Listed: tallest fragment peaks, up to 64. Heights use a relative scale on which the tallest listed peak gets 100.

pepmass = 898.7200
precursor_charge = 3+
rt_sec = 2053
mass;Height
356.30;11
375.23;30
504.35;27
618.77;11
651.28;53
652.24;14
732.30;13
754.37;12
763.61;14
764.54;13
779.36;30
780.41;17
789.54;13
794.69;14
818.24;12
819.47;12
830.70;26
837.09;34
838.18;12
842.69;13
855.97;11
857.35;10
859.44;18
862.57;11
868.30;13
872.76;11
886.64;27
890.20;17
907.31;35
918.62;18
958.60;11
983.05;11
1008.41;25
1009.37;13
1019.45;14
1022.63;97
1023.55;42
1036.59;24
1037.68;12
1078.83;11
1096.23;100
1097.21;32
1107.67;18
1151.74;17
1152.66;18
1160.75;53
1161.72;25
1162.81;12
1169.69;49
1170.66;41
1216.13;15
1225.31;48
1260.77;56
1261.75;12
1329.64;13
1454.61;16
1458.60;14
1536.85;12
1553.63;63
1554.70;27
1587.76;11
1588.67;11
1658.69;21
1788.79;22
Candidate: ELLSC[+57.0215]QQYFC[+57.0215]EEAEQQFEEAR
Match confidence: high, 99%
Other candidates: none
Modifications: carbamidomethylation on C5 and carbamidomethylation on C10
Elemental formula: C114H168N30O42S2
Theoretical neutral mass: 2693.1374 Da
Mass error: +0.3 ppm
Backbone bonds with an ion: 15 of 20
Source protein: Polyphosphate kinase (ppk, A0ABT5UNV0)
Residues: 677-697
Neutral mass: 2693.138 Da
Order taken from the database: E1-L3, S4-Q7
Ion assignments:
m/z 1096.23: b17^2+
m/z 1022.63: b16^2+ or b8
m/z 1260.77: b20^2+
m/z 651.28: y5
m/z 1160.75: b18^2+
m/z 1169.69: b9
m/z 1225.31: b19^2+
m/z 1170.66: b9 13C
m/z 907.31: y7
m/z 837.09: y13^2+
m/z 779.36: y6
m/z 375.23: y3
m/z 504.35: y4
m/z 1036.59: y8
m/z 1658.69: b13
m/z 918.62: y14^2+
m/z 859.44: b7
m/z 1107.67: y9
m/z 780.41: y6 13C
m/z 1151.74: b18-H2O^2+ or b9-H2O
m/z 1216.13: b19-H2O^2+
m/z 763.61: y12^2+
m/z 794.69: b12^2+
m/z 1019.45: y8-NH3
m/z 652.24: y5 13C
m/z 1458.60: b11
m/z 1329.64: b10
m/z 754.37: y12-H2O^2+
m/z 1037.68: y8 13C
m/z 1587.76: b12
m/z 958.60: b15^2+
m/z 618.77: y10^2+
m/z 1588.67: b12 13C
m/z 356.30: b3

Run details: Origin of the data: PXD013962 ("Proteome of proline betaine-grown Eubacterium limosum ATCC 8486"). The sample was prepared from Eubacterium limosum. Recorded for this sample: strain: ATCC 8486; material: cells; medium: defined medium with 50 mM proline betaine; treatment: growth substrate proline betaine. Digestion enzyme: trypsin. Instrument = Orbitrap Fusion. Expect fragment mass errors of up to 0.5 m/z.